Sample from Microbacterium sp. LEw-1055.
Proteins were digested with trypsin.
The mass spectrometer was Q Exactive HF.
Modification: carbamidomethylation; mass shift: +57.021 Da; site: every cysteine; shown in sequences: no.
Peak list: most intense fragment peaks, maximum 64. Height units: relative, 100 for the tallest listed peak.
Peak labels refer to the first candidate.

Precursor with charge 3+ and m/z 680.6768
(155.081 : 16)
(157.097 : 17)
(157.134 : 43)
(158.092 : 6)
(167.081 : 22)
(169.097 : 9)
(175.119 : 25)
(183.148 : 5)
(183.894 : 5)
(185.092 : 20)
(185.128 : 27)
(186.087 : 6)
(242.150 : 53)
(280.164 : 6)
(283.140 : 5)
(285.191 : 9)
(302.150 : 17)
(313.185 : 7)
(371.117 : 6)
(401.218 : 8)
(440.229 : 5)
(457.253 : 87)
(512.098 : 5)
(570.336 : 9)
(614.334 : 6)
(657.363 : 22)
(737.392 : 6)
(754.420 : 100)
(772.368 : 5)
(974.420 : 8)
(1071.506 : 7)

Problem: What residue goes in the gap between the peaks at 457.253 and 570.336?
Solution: The spacing of 113.083 matches leucine or isoleucine (L/I), whose residue mass is 113.084.

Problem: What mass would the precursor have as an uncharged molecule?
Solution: From (m/z − 1.00728) × 3 we get 2039.009 Da.

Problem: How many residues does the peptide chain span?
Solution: A total of 21 residues.

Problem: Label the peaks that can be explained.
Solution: 754.42 y7, 457.25 y4, 242.15 b3, 157.13 a2, 185.13 b2, 175.12 y1, 657.36 y6, 167.08 internal-PS-H2O, 185.09 internal-PS, 302.15 internal-PGF, 157.10 internal-PS-CO, 155.08 internal-PG, 570.34 y5, 169.10 internal-AP, 285.19 a4, 401.22 internal-PGFV, 313.19 b4, 1071.51 y10, 158.09 y1-NH3, 614.33 b7, 186.09 internal-NA, 737.39 y7-NH3, 283.14 internal-PAN, 440.23 y4-NH3

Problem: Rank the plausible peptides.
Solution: ALGAPGFVNAADSDPSLPANR, near certain, 99%

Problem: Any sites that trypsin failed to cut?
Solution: None.